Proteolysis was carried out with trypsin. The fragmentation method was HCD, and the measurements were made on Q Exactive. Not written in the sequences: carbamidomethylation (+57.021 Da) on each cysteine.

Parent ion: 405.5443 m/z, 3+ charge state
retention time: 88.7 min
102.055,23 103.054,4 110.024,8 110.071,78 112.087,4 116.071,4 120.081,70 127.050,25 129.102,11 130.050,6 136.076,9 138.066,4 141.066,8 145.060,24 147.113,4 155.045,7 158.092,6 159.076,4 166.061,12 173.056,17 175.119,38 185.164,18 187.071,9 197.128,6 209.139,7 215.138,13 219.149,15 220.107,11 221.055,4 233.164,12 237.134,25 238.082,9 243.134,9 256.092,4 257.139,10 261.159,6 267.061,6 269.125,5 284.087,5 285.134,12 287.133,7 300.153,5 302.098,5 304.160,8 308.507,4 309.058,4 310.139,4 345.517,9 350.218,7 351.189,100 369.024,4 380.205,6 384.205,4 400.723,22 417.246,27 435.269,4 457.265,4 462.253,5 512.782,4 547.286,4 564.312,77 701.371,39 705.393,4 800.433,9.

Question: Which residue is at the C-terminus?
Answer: That is arginine (R).

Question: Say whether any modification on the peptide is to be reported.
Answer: Negative.

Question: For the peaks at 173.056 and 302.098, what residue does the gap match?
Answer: Measured gap 129.042 versus residue mass 129.043: a match to glutamate (E).

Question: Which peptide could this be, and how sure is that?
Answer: DGELVHFIER (almost certain, 99%)

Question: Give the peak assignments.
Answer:
102.055 immonium E
110.071 immonium H
112.087 immonium R-NH3
120.081 immonium F
145.060 a2
155.045 b2-H2O
158.092 y1-NH3
159.076 internal GE-CO
173.056 b2
175.119 y1
187.071 internal GE
209.139 internal VH-CO
215.138 internal EL-CO
233.164 internal FI-CO
237.134 internal VH
243.134 internal EL
257.139 internal HF-CO
261.159 internal FI
284.087 b3-H2O
285.134 internal HF
287.133 y2-NH3
300.153 internal GEL
302.098 b3
304.160 y2
350.218 internal LVH
351.189 y5^2+
384.205 internal VHF
400.723 y6^2+
417.246 y3
457.265 y7^2+
512.782 y8-H2O^2+
547.286 y4-NH3
564.312 y4
701.371 y5
800.433 y6

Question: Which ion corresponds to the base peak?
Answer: The identity of the m/z 351.189 peak is y5^2+: the last 5 residues (HFIER), charge 2+.

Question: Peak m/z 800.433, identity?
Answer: At m/z 800.433 the ion is y6, which denotes the last 6 residues (VHFIER), charge 1+.

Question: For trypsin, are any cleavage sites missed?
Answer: No missed cleavages.